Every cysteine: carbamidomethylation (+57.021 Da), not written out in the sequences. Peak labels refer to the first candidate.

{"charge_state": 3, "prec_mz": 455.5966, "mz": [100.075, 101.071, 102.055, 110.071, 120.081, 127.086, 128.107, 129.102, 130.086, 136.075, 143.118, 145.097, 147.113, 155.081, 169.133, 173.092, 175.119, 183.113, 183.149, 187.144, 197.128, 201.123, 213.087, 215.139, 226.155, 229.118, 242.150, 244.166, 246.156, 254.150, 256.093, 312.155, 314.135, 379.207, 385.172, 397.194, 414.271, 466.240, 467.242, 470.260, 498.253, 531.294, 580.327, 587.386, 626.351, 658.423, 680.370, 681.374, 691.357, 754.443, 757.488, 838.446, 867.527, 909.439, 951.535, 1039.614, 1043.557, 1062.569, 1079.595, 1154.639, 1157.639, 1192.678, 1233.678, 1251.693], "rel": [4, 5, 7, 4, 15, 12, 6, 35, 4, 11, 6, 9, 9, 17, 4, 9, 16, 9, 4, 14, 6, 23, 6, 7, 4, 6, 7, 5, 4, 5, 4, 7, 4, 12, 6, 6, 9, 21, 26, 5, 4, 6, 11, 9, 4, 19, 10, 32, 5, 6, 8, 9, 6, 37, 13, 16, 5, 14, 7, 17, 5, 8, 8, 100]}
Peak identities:
- y1, 147.113
- y2, 244.166
- y4, 414.271
- y6, 626.351
- y7, 754.443
- y8, 867.527
- y10, 1039.614
- y11, 1154.639
- y12, 1251.693
- b5, 498.253
- y1-H2O, 129.102
- y1-NH3, 130.086
- y2-H2O, 226.155
- y12-H2O, 1233.678
- a2, 183.149
- a5, 470.260
- internal PDT, 314.135
- internal PDTA, 385.172
ID: LPDTALKPDLGPK
Conf.: 99%
Other possibilities: none in contention
Molecular formula: C62H105N15O19
Monoisotopic mass: 1363.7711 Da
Cleavages seen: 9 of 12
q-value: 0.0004
Precursor neutral mass: 1363.768 Da

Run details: Organism(s): Nicotiana benthamiana. Sample conditions: material: leaf nuclear fractions and isolated Cajal bodies; extract: fluorescence-activated sorted nuclei and particles, crosslink reversed; method: label-free, Orbitrap Exploris 480, top20 HCD; pooled peak list. Proteolytic enzyme: trypsin. Fragments with a clear isotope pattern were recalculated as singly charged ions.